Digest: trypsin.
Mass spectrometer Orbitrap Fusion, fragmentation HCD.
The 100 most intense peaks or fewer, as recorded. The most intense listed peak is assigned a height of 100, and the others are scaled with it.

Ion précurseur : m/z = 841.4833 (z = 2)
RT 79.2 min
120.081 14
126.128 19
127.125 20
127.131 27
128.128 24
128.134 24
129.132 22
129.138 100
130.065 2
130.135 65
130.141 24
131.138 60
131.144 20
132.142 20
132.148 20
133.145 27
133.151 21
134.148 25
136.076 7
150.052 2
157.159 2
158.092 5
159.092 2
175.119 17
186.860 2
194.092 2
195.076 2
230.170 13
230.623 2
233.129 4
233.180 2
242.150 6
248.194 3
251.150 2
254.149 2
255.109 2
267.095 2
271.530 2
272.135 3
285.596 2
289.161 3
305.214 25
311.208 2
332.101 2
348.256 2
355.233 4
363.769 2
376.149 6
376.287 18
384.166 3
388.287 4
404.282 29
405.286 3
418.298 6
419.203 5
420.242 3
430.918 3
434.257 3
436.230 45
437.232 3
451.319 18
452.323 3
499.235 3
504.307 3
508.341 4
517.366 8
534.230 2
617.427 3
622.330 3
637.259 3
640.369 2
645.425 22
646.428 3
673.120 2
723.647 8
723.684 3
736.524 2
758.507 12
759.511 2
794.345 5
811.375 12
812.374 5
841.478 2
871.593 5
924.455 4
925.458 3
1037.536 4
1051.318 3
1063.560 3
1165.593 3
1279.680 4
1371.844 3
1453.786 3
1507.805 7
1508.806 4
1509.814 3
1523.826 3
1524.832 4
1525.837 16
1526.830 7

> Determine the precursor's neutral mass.
The calculation (m/z − 1.00728) × 2 returns 1680.952 Da.

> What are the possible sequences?
- [TMTpro]-VIQIIPYDFNR	0.99

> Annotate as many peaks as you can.
129.138 reporter | 130.135 reporter | 131.138 reporter | 436.230 y3 | 404.282 b1 | 133.145 reporter | 127.131 reporter | 305.214 cleaved tag | 134.148 reporter | 128.128 reporter | 130.141 reporter | 128.134 reporter | 129.132 reporter | 645.425 b3 | 133.151 reporter | 132.148 reporter | 131.144 reporter | 132.142 reporter | 127.125 reporter | 126.128 reporter | 376.287 a1 | 175.119 y1 | 120.081 imm(F) | 758.507 b4 | 811.375 y6 | 517.366 b2 | 136.076 imm(Y) | 242.150 internal IQ | 376.149 internal PYD | 419.203 y3-NH3 | 871.593 b5 | 794.345 y6-NH3 | 158.092 y1-NH3 | 812.374 y6 iso1 | 1037.536 y8 | 355.233 internal IQI | 924.455 y7 | 1165.593 y9 | 437.232 y3 iso1 | 289.161 y2 | 617.427 a3 | 272.135 y2-NH3 | 637.259 internal PYDFN | 925.458 y7 iso1 | 646.428 b3 iso1 | 405.286 b1 iso1 | 759.511 b4 iso1 | 841.478 precursor++ | 534.230 y4-NH3